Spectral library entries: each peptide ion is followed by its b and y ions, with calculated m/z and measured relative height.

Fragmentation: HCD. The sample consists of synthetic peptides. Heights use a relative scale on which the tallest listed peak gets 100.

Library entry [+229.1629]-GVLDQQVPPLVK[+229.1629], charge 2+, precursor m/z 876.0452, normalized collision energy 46
287.192 48 b1
376.276 48 y1
386.260 55 b2
475.344 22 y2
499.344 24 b3
588.428 10 y3
614.371 100 b4
685.481 28 y4
742.430 32 b5
782.534 24 y5
870.488 28 b6
969.557 3 b7

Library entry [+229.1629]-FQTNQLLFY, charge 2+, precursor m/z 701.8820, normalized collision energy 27
182.081 8 y1
329.150 64 y2
377.239 1 b1
442.234 4 y3
505.297 8 b2
555.318 1 y4
606.345 8 b3
720.388 12 b4
848.446 94 b5
961.530 92 b6
1074.615 100 b7
1221.683 3 b8

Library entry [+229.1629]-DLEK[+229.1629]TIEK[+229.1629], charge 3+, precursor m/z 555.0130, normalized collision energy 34
345.197 83 b1
376.276 69 y1
458.281 17 b2
472.794 25 b4 2+
505.318 49 y2
523.318 49 b5 2+
538.858 70 y5 2+
579.860 44 b6 2+
587.324 37 b3
603.379 26 y6 2+
618.402 32 y3
644.382 50 b7 2+
659.921 100 y7 2+
719.450 38 y4

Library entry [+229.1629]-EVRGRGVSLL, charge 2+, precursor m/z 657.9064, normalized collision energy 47
132.102 24 y1
245.186 20 y2
332.218 8 y3
359.213 100 b1
414.256 13 b5 2+
429.269 6 y8 2+
431.286 3 y4
442.767 10 b6 2+
458.281 39 b2
478.804 40 y9 2+
535.817 17 b8 2+
592.359 12 b9 2+
614.382 11 b3
644.409 10 y6
671.404 22 b4
701.430 23 y7
827.505 9 b5
956.600 9 y9

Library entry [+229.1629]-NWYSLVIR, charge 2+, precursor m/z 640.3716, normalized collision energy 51
175.119 100 y1
288.203 13 y2
344.213 96 b1
387.271 5 y3
500.355 4 y4
530.292 66 b2
587.388 5 y5
693.356 55 b3
750.451 3 y6
780.388 45 b4
893.472 4 b5